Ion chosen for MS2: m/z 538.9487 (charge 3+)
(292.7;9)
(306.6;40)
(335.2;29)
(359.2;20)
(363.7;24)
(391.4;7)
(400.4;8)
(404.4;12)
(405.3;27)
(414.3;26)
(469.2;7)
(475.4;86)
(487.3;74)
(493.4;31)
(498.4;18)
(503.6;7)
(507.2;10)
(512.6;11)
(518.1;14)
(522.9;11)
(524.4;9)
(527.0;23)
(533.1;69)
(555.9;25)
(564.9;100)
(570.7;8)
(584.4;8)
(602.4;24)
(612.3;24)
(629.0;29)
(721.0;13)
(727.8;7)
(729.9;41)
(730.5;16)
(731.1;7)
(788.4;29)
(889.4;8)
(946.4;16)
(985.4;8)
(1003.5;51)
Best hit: (+304.21)-VAHGGTWDQPSR [0.99]
Formula: C64[13C]7H108N20[15N]2O21; Precursor error: +0.5 ppm; Backbone bonds with an ion: 10 of 11; Source protein: Aldehyde dehydrogenase, dimeric NADP-preferring (Aldh3a1, P47739); Protein's organism: Mus musculus; Residues whose order the peaks leave open: P10-S11
Fragment annotation: 306.6 = b(3)^2 | 335.2 = b(4)^2 | 359.2 = y(3) | 363.7 = b(5)^2 | 404.4 = b(1) | 405.3 = b(6)-H2O^2 | 414.3 = b(6)^2 | 469.2 = y(4)-H2O | 475.4 = b(2) | 487.3 = y(4) | 493.4 = y(9)-H2O^2 | 498.4 = b(7)-H2O^2 | 507.2 = b(7)^2 | 533.1 = p-H2O^3 | 555.9 = b(8)-H2O^2 | 564.9 = b(8)^2 | 570.7 = y(10)^2 | 584.4 = a(3) or y(5)-H2O | 602.4 = y(5) | 612.3 = b(3) | 629.0 = b(9)^2 | 721.0 = b(11)^2 | 788.4 = y(6) | 889.4 = y(7) | 946.4 = y(8) | 1003.5 = y(9)

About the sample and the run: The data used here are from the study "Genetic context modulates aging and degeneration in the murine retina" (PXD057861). Taxon: Mus musculus. The sample: material: retina; mixed conditions: nine mouse strains at 4, 12 and 18 months, both sexes, plus pooled carrier channel. The digestion used trypsin. Fragmentation by CID; spectra measured on Orbitrap Eclipse. Fragment m/z values are accurate only to about 0.5.